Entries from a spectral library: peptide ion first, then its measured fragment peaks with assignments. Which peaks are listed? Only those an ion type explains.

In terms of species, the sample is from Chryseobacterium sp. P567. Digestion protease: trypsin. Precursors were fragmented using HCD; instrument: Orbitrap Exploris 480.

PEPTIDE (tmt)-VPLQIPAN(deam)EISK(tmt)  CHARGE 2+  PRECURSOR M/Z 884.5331
169.097 10 internal PA
183.149 9 internal PL-CO
211.144 8 internal PL
230.170 100 whole tag
301.244 43 a_1
329.239 81 b_1
339.203 40 internal PLQ
376.276 33 y_1
426.291 17 b_2
452.287 10 internal PLQI
463.308 13 y_2
539.376 8 b_3
576.392 10 y_3
667.434 41 b_4
705.434 41 y_4
780.516 28 b_5
820.459 28 y_5
891.498 6 y_6
988.550 98 y_7
1063.628 7 b_8
1101.630 14 y_8
1439.831 34 y_11
Reliability: 0.99

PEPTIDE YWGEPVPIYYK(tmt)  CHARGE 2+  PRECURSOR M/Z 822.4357
136.076 31 immonium Y
159.092 12 immonium W
169.133 19 internal PV-CO
183.149 16 internal PI-CO
197.128 13 internal PV
211.144 12 internal PI
230.170 16 whole tag
244.108 5 internal WG
284.124 6 internal GEP
322.155 29 a_2
350.150 21 b_2
373.151 7 internal WGE
374.208 7 internal PIY
376.276 25 y_1
407.172 18 b_3
456.773 7 y_5 2+
508.219 4 a_4
536.214 5 b_4
539.339 29 y_2
702.402 53 y_3
815.486 10 y_4
912.538 100 y_5
1011.607 5 y_6
1108.659 31 y_7
1294.726 6 y_9
Reliability: 0.99

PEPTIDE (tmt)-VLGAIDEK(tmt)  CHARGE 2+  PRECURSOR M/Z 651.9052
230.170 100 whole tag
301.244 38 a_1
329.239 59 b_1
376.276 40 y_1
442.323 30 b_2
487.310 5 y_2-H2O
499.345 17 b_3
505.319 55 y_2
570.384 22 b_4
620.345 22 y_3
642.903 6 prec-H2O 2+
683.465 17 b_5
733.430 13 y_4
798.492 42 b_6
804.469 9 y_5
861.487 36 y_6
927.537 10 b_7
974.572 50 y_7
Reliability: 0.99

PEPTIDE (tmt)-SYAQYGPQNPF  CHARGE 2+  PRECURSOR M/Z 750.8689
136.076 30 immonium Y
155.081 10 internal GP
212.103 15 internal NP
226.119 23 internal PQ
230.170 48 whole tag
263.139 100 y_2
283.140 7 internal GPQ
317.202 12 b_1
340.162 15 internal PQN
397.183 7 internal GPQN
480.266 18 b_2
551.302 36 b_3
651.366 15 a_4
679.361 79 b_4
814.428 15 a_5
842.424 35 b_5
899.445 50 b_6
1124.559 7 b_8
Reliability: 0.99